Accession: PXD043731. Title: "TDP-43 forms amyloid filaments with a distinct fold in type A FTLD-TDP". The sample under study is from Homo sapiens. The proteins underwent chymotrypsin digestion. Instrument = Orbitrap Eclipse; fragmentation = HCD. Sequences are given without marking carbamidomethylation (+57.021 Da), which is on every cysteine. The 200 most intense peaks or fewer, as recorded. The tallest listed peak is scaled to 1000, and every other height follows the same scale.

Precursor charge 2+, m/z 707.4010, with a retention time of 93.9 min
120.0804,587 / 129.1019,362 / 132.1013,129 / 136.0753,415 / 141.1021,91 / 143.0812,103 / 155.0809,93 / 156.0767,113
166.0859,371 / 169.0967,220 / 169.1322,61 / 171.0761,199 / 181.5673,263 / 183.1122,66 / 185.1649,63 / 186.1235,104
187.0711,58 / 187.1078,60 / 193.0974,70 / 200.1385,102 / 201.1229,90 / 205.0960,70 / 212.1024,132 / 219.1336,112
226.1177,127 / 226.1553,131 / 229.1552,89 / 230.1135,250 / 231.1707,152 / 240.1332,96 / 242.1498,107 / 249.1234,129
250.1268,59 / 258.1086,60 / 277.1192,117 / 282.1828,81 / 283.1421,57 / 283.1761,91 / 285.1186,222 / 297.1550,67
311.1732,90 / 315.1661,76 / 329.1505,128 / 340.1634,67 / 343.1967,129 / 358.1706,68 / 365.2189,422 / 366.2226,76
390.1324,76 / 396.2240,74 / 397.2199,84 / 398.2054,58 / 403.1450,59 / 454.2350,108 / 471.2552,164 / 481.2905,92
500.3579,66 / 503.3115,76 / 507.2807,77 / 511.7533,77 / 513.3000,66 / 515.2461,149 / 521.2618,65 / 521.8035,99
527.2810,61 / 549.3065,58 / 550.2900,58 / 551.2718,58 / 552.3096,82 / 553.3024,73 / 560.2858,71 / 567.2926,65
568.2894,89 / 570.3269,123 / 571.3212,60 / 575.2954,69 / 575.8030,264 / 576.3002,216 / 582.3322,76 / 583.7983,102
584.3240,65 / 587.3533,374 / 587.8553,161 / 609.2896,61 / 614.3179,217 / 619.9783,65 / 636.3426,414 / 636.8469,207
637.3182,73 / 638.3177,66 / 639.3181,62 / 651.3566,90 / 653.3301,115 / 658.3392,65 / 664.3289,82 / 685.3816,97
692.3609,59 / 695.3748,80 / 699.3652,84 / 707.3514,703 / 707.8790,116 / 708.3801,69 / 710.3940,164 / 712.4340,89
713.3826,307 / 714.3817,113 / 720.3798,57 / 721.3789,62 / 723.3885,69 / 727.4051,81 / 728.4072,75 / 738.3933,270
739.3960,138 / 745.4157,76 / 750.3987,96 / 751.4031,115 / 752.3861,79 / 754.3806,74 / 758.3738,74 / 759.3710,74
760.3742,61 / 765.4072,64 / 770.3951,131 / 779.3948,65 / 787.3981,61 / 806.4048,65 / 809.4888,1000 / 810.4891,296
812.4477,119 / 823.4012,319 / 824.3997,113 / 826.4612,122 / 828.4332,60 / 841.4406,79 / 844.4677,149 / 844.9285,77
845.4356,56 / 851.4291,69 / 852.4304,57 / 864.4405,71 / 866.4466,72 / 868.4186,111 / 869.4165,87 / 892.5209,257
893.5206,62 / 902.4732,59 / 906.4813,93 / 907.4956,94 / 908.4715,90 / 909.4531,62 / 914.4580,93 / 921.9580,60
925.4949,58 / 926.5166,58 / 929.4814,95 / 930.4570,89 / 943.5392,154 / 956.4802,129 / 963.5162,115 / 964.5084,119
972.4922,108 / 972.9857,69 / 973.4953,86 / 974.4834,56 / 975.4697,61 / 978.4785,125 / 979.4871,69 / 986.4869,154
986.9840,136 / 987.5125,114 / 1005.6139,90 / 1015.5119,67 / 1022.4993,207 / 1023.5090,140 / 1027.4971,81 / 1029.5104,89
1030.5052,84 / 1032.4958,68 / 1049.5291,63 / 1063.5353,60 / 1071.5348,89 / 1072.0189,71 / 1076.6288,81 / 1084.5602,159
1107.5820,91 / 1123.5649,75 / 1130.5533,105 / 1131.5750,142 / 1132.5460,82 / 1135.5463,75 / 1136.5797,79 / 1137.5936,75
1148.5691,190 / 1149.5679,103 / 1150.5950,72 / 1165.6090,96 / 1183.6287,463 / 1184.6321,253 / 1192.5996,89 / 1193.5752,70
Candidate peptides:
  GATQLVEAADKVVL	0.98
Elemental formula: C62H108N16O21
Mass error: -0.0 ppm
Share of listed intensity explained: 14%
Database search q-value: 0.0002
Measured neutral mass: 1412.787 Da
Residues whose order the peaks leave open: G1-T3
Peak identities:
- 1183.6287: b12
- 1184.6321: b12 isotope
- 230.1135: b3
- 471.2552: b5
- 1084.5602: b11
- 943.5392: y9
- 231.1707: y2
- 844.4677: y8
- 212.1024: b3-H2O
- 770.3951: b8
- 956.4802: b10
- 132.1013: y1
- 570.3269: b6
- 826.4612: y8-H2O
- 454.2350: b5-NH3
- 583.7983: b12-NH3++
- 1165.6090: b12-H2O
- 699.3652: b7
- 552.3096: b6-H2O
- 841.4406: b9
- 752.3861: b8-H2O
- 553.3024: b6-NH3
- 358.1706: b4
- 340.1634: b4-H2O
- 584.3240: y11-NH3++
- 926.5166: y9-NH3